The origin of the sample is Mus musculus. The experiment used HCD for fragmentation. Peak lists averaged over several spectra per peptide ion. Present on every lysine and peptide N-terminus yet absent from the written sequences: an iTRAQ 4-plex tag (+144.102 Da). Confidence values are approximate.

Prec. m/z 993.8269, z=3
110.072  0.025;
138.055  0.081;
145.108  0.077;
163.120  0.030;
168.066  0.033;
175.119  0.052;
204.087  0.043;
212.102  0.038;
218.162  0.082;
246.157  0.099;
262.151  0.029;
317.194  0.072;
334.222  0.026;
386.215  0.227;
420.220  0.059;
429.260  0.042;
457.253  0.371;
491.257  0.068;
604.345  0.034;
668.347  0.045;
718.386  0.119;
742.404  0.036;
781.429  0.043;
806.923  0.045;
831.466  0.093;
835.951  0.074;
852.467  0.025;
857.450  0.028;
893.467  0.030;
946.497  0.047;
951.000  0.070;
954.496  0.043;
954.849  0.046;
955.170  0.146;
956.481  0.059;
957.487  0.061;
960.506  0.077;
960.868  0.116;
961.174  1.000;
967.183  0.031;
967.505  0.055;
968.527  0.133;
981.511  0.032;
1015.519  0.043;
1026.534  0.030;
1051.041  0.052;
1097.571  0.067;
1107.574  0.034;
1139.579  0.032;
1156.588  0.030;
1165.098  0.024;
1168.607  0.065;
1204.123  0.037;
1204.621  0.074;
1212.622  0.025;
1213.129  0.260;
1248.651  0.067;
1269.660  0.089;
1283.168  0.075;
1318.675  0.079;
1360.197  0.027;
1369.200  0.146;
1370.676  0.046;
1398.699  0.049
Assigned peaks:
110.072 → imm. H
145.108 → cleaved tag
175.119 → y1
212.102 → internal-PN
218.162 → a1
246.157 → b1
262.151 → y2
317.194 → b2
386.215 → b3-H3PO4
420.220 → y4
457.253 → b4-H3PO4
491.257 → y5
604.345 → y6
668.347 → b6-H3PO4
718.386 → y7
742.404 → b12-H3PO4++
781.429 → b7-H3PO4
806.923 → b13-H3PO4++
831.466 → y8
835.951 → y14++
852.467 → b8-H3PO4
857.450 → b14-H3PO4++
951.000 → y16++
957.487 → b16-H3PO4++
961.174 → precursor-H3PO4+++
968.527 → y9
981.511 → b9-H3PO4
1015.519 → y17++
1051.041 → y18++
1097.571 → y10
1107.574 → y19++
1139.579 → b19-H3PO4++
1168.607 → y11
1204.123 → y21-H2O++
1204.621 → y21-NH3++
1213.129 → y21++
1248.651 → y22++
1269.660 → y12
1283.168 → y23-H3PO4++
1318.675 → y24-H3PO4++
1398.699 → y13
Peptide: TAS[Phospho]APNLAETEKETAEHLNLAGTSR
Certainty: 99%
Close rivals: none in contention
Theoretical neutral mass: 2978.4590 Da
Share of listed intensity explained: 77%
Species: Mus musculus